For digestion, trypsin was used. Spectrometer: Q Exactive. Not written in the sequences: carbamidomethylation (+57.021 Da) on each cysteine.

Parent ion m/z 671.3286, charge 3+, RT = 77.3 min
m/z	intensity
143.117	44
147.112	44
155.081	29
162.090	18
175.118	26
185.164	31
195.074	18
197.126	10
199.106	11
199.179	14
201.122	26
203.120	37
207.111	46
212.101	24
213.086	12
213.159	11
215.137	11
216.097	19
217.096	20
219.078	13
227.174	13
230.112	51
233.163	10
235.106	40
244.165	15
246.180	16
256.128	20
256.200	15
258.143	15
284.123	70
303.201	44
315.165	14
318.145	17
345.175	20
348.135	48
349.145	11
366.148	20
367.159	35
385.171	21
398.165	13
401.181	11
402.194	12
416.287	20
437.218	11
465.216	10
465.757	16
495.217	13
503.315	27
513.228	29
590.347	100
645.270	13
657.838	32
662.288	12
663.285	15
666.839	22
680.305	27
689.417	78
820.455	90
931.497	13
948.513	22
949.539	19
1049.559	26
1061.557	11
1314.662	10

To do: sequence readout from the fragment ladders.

A precursor at m/z 671.3286 with charge 3+ means a neutral mass of 2010.964 Da.

The y ions, taken from the C-terminus, build up from water plus a proton (19.018):
y1 147.112: +128.094 = K
y2 246.180: +99.068 = V
y3 303.201: +57.021 = G
y4 416.287: +113.086 = L/I
y5 503.315: +87.028 = S
y6 590.347: +87.032 = S
y7 689.417: +99.070 = V
y8 820.455: +131.038 = M
y9 948.513: +128.058 = Q
y10 1049.559: +101.046 = T
From the last y ion to the whole peptide (MH+): 962.41 = a gap (residues unknown)

b ladder as read from the N-terminus, with a proton (1.007) as the base:
b2 235.106: +234.099 = possibly A + Y, or F + S, or H + P (order not shown)
b3 366.148: +131.042 = M
b4 465.216: +99.068 = V
b6 680.305: +215.089 = possibly N + T, or Q + S (order not shown)

The complement of y 1049.559 lies 283.11 from b 680.305: possibly P + W (order not shown)

Combined: [234.099 Da]MV[215.089 Da][283.11 Da]TQMVSSLGVK. These steps give only the mass of each gap. Mass does not tell L from I, so L stands for either.

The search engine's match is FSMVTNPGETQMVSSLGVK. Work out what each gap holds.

234.099 Da is FS, whose residues add up to 234.100.
215.089 Da is TN, whose residues add up to 215.091.
283.11 Da is PGE, whose residues add up to 283.117.
Calculated mass 2010.975 Da; observed 2010.964 Da.

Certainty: confident, 99%
Peak labels: {"147.112": "y1", "155.081": "internal PG", "201.122": "internal VT", "207.111": "a2", "212.101": "internal NP", "216.097": "internal TN", "217.096": "b2-H2O", "219.078": "internal SM", "230.112": "internal TQ", "235.106": "b2", "246.180": "y2", "258.143": "internal SLG", "284.123": "internal PGE", "303.201": "y3", "315.165": "internal VTN", "318.145": "internal SMV", "345.175": "internal SSLG", "348.135": "b3-H2O", "366.148": "b3", "385.171": "internal PGET", "398.165": "internal NPGE", "416.287": "y4", "437.218": "a4", "465.216": "b4", "465.757": "y9-H2O++", "503.315": "y5", "513.228": "internal PGETQ", "590.347": "y6", "657.838": "y13-H2O++", "662.288": "b6-H2O", "663.285": "b6-NH3", "666.839": "y13++", "680.305": "b6", "689.417": "y7", "820.455": "y8", "931.497": "y9-NH3", "948.513": "y9", "1049.559": "y10", "1314.662": "y13-H2O"}